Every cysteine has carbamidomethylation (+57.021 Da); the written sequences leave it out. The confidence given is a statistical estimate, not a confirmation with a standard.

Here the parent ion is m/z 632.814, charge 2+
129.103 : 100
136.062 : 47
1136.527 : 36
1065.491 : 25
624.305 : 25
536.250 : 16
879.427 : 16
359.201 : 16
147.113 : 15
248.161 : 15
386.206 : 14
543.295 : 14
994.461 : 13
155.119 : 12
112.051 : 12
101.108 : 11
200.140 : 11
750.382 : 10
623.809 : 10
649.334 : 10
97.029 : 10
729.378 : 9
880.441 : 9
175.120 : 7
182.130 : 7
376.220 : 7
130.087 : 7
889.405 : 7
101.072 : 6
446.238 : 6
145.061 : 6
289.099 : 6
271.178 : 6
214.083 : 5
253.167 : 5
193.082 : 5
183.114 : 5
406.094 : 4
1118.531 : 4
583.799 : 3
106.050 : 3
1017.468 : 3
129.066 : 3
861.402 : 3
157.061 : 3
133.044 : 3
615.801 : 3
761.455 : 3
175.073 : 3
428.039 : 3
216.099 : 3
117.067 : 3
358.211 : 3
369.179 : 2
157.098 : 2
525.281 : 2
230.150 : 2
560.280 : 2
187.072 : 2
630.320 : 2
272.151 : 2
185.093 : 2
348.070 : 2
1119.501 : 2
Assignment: KAADETLCQTK, firm, 99%
Modifications: only the fixed ones; Elemental formula: C51H89N15O20S; Bond coverage: 10 of 10; From protein: DNA ligase 3 (LIG3, P49916); Species: Homo sapiens; Residues the ladder does not order: none
Assignments:
m/z 101.072: Q immonium
m/z 101.108: a1
m/z 129.103: y1-H2O
m/z 130.087: y1-NH3
m/z 133.044: C(cam) immonium
m/z 147.113: y1
m/z 182.130: b2-H2O
m/z 183.114: b2-NH3
m/z 187.072: int AD
m/z 200.140: b2
m/z 230.150: y2-H2O
m/z 248.161: y2
m/z 253.167: b3-H2O
m/z 271.178: b3
m/z 289.099: int CQ
m/z 358.211: y3-H2O
m/z 369.179: b4-NH3
m/z 376.220: y3
m/z 386.206: b4
m/z 536.250: y4
m/z 623.809: precursor-H2O^2
m/z 624.305: precursor-NH3^2
m/z 649.334: y5
m/z 729.378: b7
m/z 750.382: y6
m/z 879.427: y7
m/z 889.405: b8
m/z 994.461: y8
m/z 1017.468: b9
m/z 1065.491: y9
m/z 1119.501: y10-NH3
m/z 1136.527: y10

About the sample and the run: Source species: Homo sapiens. Recorded for this sample: treatment: SP1 motif DNA; method: label-free; reduction/alkylation: DTT and iodoacetamide. Protease used: trypsin. MS/MS fragmentation: HCD.